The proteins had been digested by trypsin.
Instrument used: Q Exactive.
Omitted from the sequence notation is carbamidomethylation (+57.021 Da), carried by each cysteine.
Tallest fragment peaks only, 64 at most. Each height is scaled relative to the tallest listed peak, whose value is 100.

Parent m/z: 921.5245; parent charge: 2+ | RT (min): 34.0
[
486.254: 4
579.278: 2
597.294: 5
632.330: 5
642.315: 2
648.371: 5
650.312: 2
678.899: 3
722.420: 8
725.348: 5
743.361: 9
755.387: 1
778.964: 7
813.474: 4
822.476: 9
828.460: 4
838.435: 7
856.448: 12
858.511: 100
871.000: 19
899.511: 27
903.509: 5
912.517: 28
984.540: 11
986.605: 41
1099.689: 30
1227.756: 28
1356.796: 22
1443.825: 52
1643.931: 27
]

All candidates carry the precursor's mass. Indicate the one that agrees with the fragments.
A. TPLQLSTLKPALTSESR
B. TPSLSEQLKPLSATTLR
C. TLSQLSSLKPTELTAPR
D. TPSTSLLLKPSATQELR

B. Number of matched b and y ions: 4 for A, 17 for B, 1 for C and 5 for D.

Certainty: confident
What each peak is:
| m/z | ion |
|---|---|
| 648.371 | y(6) |
| 858.511 | y(8) |
| 986.605 | y(9) |
| 1099.689 | y(10) |
| 1227.756 | y(11) |
| 1356.796 | y(12) |
| 678.899 | y(12)^2 |
| 1443.825 | y(13) |
| 722.420 | y(13)^2 |
| 778.964 | y(14)^2 |
| 1643.931 | y(15) |
| 822.476 | y(15)^2 |
| 871.000 | y(16)^2 |
| 486.254 | b(5) |
| 743.361 | b(7) |
| 856.448 | b(8) |
| 984.540 | b(9) |
| 813.474 | y(15)-H2O^2 |
| 597.294 | b(6)-H2O |
| 725.348 | b(7)-H2O |
| 838.435 | b(8)-H2O |
| 912.517 | precursor-H2O^2 |
| 642.315 | int. PSLSEQ |